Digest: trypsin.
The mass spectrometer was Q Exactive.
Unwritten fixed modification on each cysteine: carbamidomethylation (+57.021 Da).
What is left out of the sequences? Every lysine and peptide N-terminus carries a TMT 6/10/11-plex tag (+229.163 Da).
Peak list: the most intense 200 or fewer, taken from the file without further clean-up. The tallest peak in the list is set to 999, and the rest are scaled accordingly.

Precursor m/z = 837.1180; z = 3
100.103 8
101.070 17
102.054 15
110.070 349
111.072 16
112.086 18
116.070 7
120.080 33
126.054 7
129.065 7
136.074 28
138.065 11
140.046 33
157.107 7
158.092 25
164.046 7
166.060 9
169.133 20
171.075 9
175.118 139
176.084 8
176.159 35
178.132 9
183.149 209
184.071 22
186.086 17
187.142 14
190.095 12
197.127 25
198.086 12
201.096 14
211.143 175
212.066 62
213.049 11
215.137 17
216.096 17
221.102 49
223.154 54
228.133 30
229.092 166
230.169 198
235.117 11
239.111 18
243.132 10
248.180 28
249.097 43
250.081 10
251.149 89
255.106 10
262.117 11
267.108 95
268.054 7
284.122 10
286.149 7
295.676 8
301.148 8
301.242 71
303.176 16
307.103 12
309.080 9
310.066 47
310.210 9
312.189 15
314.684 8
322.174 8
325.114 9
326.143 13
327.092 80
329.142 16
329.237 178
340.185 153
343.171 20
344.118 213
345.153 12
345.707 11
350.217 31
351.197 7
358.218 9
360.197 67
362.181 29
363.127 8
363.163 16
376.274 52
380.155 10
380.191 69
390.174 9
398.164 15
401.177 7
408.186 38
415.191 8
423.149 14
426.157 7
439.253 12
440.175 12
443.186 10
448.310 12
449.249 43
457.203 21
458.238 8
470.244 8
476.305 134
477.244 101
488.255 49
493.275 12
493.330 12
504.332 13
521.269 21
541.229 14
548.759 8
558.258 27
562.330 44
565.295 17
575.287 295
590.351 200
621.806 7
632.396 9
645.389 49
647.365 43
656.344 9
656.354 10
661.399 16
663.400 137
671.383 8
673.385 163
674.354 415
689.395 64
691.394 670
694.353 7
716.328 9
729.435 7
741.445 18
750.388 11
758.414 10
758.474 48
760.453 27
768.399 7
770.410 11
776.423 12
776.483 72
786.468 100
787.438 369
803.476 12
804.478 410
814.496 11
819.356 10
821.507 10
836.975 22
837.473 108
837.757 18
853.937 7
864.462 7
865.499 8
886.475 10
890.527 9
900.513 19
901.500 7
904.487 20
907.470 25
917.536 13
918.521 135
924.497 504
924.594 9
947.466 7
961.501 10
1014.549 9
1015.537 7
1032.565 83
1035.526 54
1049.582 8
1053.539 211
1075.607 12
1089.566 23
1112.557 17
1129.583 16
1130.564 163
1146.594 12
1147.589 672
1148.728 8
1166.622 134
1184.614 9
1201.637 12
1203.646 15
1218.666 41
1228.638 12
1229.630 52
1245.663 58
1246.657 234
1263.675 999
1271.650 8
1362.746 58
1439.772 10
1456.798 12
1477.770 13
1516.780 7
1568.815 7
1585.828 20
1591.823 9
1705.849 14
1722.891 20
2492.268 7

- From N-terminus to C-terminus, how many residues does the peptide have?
  20 amino acid residues.

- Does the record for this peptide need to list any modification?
  The answer is no.

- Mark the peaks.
  1263.68 (y11) | 1147.59 (b8) | 691.39 (b4) | 924.50 (y8) | 674.35 (y6) | 804.48 (b5) | 787.44 (y7) | 110.07 (Imm-H) | 575.29 (y5) | 1246.66 (b9) | 344.12 (int(NND)) | 1053.54 (y9) | 183.15 (int(PL-CO)) | 590.35 (b3) | 230.17 (intact tag) | 329.24 (b1) | 211.14 (int(PL)) | 229.09 (int(NN)) | 673.39 (b4-H2O) | 1130.56 (b8-NH3) | 340.19 (int(PLE)) | 175.12 (y1) | 663.40 (a4) | 918.52 (b6) | 476.31 (b2) | 1166.62 (y10) | 477.24 (int(PLEH)) | 786.47 (b5-H2O) | 267.11 (int(EH)) | 251.15 (int(HL)) | 1032.57 (b7) | 776.48 (a5) | 301.24 (a1) | 380.19 (int(LEH)) | 360.20 (y3) | 689.40 (int(PLEHLV)) | 1362.75 (y12) | 1245.66 (y11-H2O) | 223.15 (int(HL-CO)) | 1035.53 (y9-H2O) | 1229.63 (b9-NH3) | 488.26 (y4) | 249.10 (int(EH-H2O)) | 1218.67 (a9) | 120.08 (Imm-F) | 350.22 (int(HLV)) | 228.13 (int(IN)) | 362.18 (int(LEH-H2O)) | 558.26 (y5-NH3) | 907.47 (y8-NH3) | 158.09 (y1-NH3) | 197.13 (int(VP)) | 457.20 (int(INND)) | 1722.89 (b13) | 1585.83 (b12) | 169.13 (int(VP-CO)) | 343.17 (y3-NH3) | 900.51 (b6-H2O) | 112.09 (Imm-R-NH3) | 239.11 (int(EH-CO)) | 216.10 (int(NT)) | 215.14 (int(TI)) | 101.07 (Imm-Q) | 186.09 (int(QG)) | 111.07 (Imm-H iso1) | 1129.58 (b8-H2O) | 303.18 (y2) | 363.16 (int(FNT)) | 329.14 (int(NDV)) | 102.05 (Imm-E) | 187.14 (int(TI-CO)) | 1705.85 (y15) | 201.10 (int(NN-CO)) | 1477.77 (y13) | 439.25 (int(VPLE)) | 493.28 (int(LEHL)) | 345.15 (int(FNT-H2O)) | 1228.64 (b9-H2O) | 448.31 (a2) | 198.09 (int(NT-H2O)) | 1456.80 (b11) | 262.12 (int(FN)) | 770.41 (y7-NH3) | 1439.77 (b11-NH3) | 443.19 (int(NNDV)) | 243.13 (int(LE)) | 1591.82 (y14) | 656.34 (y6-H2O) | 1014.55 (b7-H2O) | 890.53 (a6) | 310.21 (int(VPL)) | 470.24 (y4-H2O) | 322.17 (int(PLE-H2O)) | 1568.82 (b12-NH3) | 157.11 (y1-H2O) | 401.18 (int(SQGQ)) | 1015.54 (b7-NH3) | 286.15 (y2-NH3) | 901.50 (b6-NH3)

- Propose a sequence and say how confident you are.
  VFNTINNDVPLEHLVSQGQR
How sure: confident

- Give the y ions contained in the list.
  y1, y2, y3, y4, y5, y6, y7, y8, y9, y10, y11, y12, y13, y14 and y15.